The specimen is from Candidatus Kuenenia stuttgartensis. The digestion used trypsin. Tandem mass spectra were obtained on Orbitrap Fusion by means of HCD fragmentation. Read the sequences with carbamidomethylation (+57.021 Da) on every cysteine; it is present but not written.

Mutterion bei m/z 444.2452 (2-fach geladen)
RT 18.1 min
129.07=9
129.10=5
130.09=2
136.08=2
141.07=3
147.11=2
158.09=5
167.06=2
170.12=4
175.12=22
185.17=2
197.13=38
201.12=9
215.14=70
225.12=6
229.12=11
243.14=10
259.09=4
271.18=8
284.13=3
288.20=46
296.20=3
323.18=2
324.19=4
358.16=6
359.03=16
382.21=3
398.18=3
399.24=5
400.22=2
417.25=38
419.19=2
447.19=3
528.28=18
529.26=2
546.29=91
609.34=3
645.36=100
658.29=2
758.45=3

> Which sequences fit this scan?
  EIVEEIR, probability 0.99

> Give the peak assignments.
{"175.12": "y1 +R", "288.20": "y2 +I", "417.25": "y3 +E", "546.29": "y4 +E", "645.36": "y5 +V", "323.18": "y5++", "758.45": "y6 +I", "243.14": "b2 +EI", "158.09": "y1-NH3", "271.18": "y2-NH3", "399.24": "y3-H2O", "400.22": "y3-NH3", "528.28": "y4-H2O", "529.26": "y4-NH3", "225.12": "b2-H2O", "324.19": "b3-H2O", "215.14": "a2", "201.12": "internal VE-CO", "229.12": "internal VE", "259.09": "internal EE", "358.16": "internal VEE"}

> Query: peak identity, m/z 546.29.
The peak at m/z 546.29 comes from y4, that is, the last 4 residues (EEIR), charge 1+.

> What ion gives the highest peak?
m/z 645.36 corresponds to y5, i.e. the last 5 residues (VEEIR), charge 1+.